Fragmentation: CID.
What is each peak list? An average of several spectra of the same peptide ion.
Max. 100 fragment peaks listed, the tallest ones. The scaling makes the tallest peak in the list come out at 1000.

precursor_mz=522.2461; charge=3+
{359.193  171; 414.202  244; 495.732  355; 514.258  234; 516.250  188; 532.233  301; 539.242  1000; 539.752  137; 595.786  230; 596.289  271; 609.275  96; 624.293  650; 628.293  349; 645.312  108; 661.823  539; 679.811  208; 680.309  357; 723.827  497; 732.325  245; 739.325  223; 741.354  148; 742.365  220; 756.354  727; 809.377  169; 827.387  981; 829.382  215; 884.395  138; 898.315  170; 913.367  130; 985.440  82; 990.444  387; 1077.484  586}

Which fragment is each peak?
514.258 -> y4, 628.293 -> y5 +N, 756.354 -> y6 +Q, 827.387 -> y7 +A, 414.202 -> y7^2+, 990.444 -> y8 +Y, 495.732 -> y8^2+, 1077.484 -> y9 +S, 539.242 -> y9^2+, 595.786 -> y10^2+ +L, 624.293 -> y11^2+ +G, 732.325 -> y13^2+ +SE, 809.377 -> b8, 359.193 -> y3-H2O, 739.325 -> y6-NH3, 679.811 -> y12-H2O^2+, 680.309 -> y12-NH3^2+, 723.827 -> y13-NH3^2+, 516.250 -> p-H2O^3+, 539.752 -> y9^2+ M+1, 596.289 -> y10^2+ M+1

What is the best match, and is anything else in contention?
TSEGLSYAQNHETK [secure, 99%]

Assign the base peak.
Peak at m/z 539.242, assigned y9^2+: the last 9 residues (SYAQNHETK), charge 2+.

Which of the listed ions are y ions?
y4, y5, y6, y7, y8, y9, y10, y11 and y13.

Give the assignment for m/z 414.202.
Assignment for m/z 414.202: y7^2+, i.e. the last 7 residues (AQNHETK), charge 2+.

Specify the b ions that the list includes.
b8.